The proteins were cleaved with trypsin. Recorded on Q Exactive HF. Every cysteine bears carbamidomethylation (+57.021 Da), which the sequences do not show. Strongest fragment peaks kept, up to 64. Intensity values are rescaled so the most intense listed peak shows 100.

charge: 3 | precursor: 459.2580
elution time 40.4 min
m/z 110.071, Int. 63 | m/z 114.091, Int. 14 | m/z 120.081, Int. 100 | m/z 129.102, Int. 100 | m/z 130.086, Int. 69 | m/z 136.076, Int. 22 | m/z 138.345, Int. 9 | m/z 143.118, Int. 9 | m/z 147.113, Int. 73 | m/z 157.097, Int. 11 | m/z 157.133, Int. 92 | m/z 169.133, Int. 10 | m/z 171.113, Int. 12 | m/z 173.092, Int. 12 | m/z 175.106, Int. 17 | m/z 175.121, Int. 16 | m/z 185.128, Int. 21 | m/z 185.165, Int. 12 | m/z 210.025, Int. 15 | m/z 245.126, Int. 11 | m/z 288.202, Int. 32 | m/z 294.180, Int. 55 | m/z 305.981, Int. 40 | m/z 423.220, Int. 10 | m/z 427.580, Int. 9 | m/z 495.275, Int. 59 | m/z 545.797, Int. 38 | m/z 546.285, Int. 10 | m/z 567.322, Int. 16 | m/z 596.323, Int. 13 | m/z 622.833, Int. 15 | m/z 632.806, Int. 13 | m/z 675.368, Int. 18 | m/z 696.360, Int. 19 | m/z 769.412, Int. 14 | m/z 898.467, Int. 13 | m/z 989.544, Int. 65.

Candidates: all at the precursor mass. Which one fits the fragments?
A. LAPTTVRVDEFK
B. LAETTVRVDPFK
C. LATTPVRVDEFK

Candidate C.

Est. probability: 99%
Peak identities: 120.081 (imm F) | 129.102 (y1-H2O) | 130.086 (y1-NH3) | 147.113 (y1) | 157.133 (a2) | 173.092 (int(AT)) | 185.128 (b2) | 294.180 (y2) | 423.220 (y3) | 495.275 (y8^2) | 545.797 (y9^2) | 567.322 (int(PVRVD)) | 596.323 (y10^2) | 622.833 (y11-H2O^2) | 989.544 (y8)